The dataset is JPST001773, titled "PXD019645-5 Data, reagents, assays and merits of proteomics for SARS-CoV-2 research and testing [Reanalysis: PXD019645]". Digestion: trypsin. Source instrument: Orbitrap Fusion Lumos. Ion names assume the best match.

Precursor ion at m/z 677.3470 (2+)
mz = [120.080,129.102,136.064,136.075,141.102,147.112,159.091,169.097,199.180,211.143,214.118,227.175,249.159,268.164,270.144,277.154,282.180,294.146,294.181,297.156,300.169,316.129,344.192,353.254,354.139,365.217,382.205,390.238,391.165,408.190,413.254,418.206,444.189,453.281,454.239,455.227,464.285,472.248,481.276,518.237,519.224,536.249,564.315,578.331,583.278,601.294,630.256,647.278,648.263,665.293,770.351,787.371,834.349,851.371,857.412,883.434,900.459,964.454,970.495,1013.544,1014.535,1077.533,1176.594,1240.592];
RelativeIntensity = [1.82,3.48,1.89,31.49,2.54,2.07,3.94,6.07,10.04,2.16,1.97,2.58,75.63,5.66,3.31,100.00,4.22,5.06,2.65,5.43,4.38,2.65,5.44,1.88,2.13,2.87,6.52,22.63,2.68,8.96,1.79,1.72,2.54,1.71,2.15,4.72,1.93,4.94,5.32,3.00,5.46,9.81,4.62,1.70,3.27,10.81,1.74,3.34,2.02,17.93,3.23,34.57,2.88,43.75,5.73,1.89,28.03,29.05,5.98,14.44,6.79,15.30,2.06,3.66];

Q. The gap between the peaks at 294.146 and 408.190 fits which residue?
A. The gap amounts to 114.044; the matching residue is asparagine (N) at residue mass 114.043.

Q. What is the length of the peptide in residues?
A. 10 residues.

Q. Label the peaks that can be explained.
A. 277.154 b2, 249.159 a2, 851.371 y6, 787.371 y6-CH4SO, 136.075 immonium Y, 964.454 y7, 900.459 y7-CH4SO, 390.238 b3, 665.293 y5, 1077.533 y8, 1013.544 y8-CH4SO, 601.294 y5-CH4SO, 199.180 internal-II-CO, 536.249 y4, 408.190 y3, 519.224 y4-NH3, 344.192 y3-CH4SO, 294.146 y2, 472.248 y4-CH4SO, 300.169 internal-IW, 159.091 immonium W, 1240.592 y9, 129.102 y1-H2O, 647.278 y5-H2O, 518.237 y4-H2O, 834.349 y6-NH3, 391.165 y3-NH3, 316.129 internal-WE, 227.175 internal-II, 444.189 internal-WEQ, 147.112 y1, 1176.594 y9-CH4SO, 648.263 y5-NH3, 413.254 internal-IIW

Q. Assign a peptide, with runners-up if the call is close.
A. IYIIWEQNM[+15.9949]K, 0.99

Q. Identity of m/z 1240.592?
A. The peak at m/z 1240.592 belongs to y9, i.e. the last 9 residues (YIIWEQNMK), charge 1+.

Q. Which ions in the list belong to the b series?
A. b2 and b3.